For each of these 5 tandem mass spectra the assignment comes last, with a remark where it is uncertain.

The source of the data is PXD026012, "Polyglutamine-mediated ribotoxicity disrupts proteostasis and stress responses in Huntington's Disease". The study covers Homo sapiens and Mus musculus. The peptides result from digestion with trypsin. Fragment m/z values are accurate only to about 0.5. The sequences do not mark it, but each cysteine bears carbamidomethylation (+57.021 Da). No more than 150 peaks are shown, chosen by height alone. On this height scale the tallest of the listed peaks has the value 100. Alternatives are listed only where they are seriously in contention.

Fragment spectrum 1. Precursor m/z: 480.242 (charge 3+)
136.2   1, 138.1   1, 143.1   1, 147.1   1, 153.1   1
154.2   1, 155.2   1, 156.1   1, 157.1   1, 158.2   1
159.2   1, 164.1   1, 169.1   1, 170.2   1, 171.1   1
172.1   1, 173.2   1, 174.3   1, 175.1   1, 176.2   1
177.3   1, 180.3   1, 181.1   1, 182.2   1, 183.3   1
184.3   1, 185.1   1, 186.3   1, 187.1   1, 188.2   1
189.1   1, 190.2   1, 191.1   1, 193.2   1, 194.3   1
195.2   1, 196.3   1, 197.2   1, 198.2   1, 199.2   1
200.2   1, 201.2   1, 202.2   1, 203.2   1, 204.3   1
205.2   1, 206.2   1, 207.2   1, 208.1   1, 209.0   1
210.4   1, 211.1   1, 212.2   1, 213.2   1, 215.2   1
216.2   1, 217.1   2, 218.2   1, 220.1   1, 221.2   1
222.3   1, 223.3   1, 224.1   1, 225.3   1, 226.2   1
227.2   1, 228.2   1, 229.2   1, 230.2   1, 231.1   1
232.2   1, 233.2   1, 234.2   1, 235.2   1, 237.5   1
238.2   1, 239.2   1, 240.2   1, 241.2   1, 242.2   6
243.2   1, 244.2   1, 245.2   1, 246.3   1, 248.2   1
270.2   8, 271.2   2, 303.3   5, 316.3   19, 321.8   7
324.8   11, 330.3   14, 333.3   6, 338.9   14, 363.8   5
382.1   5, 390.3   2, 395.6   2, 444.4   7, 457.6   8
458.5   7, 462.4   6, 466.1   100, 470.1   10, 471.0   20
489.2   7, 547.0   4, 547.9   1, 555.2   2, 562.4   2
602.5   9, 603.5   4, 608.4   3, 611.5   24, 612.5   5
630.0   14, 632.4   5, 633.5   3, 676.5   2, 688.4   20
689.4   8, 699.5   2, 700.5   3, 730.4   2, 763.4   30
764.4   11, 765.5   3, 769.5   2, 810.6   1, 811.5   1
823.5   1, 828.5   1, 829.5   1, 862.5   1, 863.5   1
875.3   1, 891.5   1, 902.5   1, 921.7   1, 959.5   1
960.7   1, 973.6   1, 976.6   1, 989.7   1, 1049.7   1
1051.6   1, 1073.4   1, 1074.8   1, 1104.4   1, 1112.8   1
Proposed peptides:
  (carb)-HGKNPVMELNEK: very low
Assignments: b_7+++ (270.2) | b_6++ (338.9) | y_6++ (382.1) | y_3+ (390.3) | y_11++ (630.0) | y_5+ (632.4) | y_5+ isotope (633.5) | b_6+ (676.5) | y_6+ (763.4) | y_6+ isotope (764.4)

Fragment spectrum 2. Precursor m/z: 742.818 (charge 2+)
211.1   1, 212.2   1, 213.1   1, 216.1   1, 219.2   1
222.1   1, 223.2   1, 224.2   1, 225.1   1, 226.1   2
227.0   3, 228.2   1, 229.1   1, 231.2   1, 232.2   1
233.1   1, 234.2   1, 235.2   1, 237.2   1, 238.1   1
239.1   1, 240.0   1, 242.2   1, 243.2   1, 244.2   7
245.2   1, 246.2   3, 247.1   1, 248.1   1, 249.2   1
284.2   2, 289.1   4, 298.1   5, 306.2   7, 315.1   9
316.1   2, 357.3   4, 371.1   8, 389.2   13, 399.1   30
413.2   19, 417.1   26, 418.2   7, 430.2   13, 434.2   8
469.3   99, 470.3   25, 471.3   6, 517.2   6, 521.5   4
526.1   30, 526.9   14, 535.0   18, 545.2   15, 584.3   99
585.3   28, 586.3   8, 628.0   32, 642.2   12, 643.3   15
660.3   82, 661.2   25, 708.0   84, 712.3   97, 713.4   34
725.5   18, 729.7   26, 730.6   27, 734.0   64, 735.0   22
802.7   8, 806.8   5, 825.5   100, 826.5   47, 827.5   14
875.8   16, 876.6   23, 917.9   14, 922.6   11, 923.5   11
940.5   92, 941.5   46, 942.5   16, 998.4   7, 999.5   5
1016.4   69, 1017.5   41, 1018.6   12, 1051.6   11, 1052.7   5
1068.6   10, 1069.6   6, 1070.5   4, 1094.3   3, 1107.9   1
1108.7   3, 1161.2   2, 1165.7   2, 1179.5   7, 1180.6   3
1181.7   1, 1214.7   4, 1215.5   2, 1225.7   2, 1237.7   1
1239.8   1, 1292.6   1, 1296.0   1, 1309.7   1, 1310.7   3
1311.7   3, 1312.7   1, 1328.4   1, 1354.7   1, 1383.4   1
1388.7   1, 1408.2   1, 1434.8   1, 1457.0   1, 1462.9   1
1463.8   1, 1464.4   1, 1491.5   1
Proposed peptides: not identified

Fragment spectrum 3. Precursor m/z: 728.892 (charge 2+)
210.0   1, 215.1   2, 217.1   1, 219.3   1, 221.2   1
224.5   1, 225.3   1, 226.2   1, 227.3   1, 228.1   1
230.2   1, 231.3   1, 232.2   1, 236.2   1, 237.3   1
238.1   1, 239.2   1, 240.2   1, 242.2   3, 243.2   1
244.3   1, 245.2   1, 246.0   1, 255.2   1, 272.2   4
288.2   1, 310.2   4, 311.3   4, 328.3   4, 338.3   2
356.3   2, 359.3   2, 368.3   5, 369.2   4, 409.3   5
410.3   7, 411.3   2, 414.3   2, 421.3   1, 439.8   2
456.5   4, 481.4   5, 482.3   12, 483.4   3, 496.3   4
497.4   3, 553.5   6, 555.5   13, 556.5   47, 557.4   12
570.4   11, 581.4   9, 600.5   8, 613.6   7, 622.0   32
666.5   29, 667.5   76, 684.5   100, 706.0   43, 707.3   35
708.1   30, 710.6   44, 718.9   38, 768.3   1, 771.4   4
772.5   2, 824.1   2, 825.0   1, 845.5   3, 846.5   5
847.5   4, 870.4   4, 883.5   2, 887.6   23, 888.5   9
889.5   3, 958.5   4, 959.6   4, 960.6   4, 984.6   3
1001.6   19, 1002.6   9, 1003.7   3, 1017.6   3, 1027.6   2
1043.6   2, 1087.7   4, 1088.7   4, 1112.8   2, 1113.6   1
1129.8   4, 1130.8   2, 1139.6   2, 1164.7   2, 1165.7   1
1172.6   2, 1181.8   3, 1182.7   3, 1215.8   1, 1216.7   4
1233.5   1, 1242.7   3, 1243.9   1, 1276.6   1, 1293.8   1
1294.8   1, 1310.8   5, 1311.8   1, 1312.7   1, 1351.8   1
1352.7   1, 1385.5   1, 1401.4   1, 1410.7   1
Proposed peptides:
  TIIQNPTDQQK(carb)K: low
Assignments: b_3-H2O+ (310.2) | b_3-NH3+ (311.3) | b_3+ (328.3) | b_4+ (456.5) | b_5-NH3+ (553.5) | y_4-H2O+ or y_9-H2O++ (556.5) | b_5+ (570.4) | y_10++ (622.0) | b_6+ (667.5) | y_7-NH3+ (870.4) | y_7+ (887.6) | y_7+ isotope (888.5) | y_8-NH3+ (984.6) | y_8+ (1001.6) | y_8+ isotope (1002.6) | y_9+ (1129.8) | y_9+ isotope (1130.8) | b_10+ (1139.6) | y_10+ (1242.7) | y_10+ isotope (1243.9) | b_11+ (1310.8) | b_11+ isotope (1311.8)

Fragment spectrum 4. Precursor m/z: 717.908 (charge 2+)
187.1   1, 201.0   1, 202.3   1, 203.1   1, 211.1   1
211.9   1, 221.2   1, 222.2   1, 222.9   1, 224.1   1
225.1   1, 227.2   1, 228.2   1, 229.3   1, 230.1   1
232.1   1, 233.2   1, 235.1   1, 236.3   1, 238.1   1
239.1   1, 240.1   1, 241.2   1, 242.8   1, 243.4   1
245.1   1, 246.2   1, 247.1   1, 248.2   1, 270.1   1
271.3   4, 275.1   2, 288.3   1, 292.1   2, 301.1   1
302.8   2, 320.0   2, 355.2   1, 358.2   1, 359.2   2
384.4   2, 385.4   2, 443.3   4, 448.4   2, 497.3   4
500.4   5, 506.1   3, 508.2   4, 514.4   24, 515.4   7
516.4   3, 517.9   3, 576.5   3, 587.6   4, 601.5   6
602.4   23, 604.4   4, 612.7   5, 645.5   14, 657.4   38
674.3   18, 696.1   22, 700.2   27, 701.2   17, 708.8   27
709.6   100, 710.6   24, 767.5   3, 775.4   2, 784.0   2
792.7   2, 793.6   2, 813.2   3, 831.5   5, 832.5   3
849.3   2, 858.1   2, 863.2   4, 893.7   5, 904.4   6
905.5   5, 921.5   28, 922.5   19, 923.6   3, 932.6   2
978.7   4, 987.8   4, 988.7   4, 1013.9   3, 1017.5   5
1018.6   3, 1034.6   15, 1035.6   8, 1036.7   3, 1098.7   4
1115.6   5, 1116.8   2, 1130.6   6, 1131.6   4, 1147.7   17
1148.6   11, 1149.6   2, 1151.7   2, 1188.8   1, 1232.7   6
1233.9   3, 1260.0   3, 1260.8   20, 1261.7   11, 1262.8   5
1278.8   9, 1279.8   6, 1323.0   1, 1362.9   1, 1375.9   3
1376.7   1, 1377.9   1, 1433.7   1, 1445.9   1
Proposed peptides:
  RYQK(fo)STELLIR: fairly high
Assignments: y_2-NH3+ (271.3) | y_4+ (514.4) | y_4+ isotope (515.4) | b_4+ (604.4) | b_5-NH3+ (674.3) | prec-H2O++ (708.8) | y_7+ (831.5) | y_7+ isotope (832.5) | b_7-NH3+ (904.4) | b_7-NH3+ isotope (905.5) | b_7+ (921.5) | b_7+ isotope (922.5) | y_8+ (987.8) | b_8-NH3+ (1017.5) | b_8-NH3+ isotope (1018.6) | b_8+ (1034.6) | b_8+ isotope (1035.6) | y_9-NH3+ (1098.7) | y_9+ (1115.6) | y_9+ isotope (1116.8) | b_9-NH3+ (1130.6) | b_9-NH3+ isotope (1131.6) | b_9+ (1147.7) | b_9+ isotope (1148.6) | a_10+ (1232.7) | b_10+ (1260.8) | y_10+ (1278.8) | y_10+ isotope (1279.8)

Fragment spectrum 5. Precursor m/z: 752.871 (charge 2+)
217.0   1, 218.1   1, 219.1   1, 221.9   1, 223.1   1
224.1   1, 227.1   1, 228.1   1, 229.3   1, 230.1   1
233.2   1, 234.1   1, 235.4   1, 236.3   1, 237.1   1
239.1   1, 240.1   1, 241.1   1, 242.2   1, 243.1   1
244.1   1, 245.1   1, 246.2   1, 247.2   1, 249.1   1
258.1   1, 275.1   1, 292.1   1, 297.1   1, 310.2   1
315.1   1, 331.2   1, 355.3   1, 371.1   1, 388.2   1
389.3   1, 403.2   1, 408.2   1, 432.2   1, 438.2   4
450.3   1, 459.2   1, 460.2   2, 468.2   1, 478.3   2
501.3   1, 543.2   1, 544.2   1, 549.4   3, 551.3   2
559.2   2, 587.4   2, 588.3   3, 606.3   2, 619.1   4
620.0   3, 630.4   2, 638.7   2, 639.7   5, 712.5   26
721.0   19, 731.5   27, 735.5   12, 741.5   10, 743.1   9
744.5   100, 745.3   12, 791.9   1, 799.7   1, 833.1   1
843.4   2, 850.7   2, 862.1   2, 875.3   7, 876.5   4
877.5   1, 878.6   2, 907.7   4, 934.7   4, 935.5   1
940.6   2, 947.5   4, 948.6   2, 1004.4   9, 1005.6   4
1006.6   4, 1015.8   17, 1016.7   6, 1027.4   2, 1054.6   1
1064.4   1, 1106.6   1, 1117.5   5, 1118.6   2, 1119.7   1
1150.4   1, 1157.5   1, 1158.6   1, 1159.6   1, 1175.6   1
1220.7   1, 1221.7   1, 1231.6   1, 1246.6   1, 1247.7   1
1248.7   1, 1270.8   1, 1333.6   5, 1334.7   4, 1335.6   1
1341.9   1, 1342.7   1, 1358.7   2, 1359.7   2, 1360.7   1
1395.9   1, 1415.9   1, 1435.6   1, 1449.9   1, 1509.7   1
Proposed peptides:
  (carb)-KSEIEYYAM(ox)LAK: low
  K(carb)SEIEYYAM(ox)LAK: very low
Assignments, assuming the first: y_7++ (438.2) | y_4+ (478.3) | y_5+ (549.4) | b_5+ (630.4) | y_7+ (875.3) | y_7+ isotope (876.5) | y_8+ (1004.4) | y_8+ isotope (1005.6) | y_9+ (1117.5) | y_9+ isotope (1118.6) | y_11+ (1333.6) | y_11+ isotope (1334.7)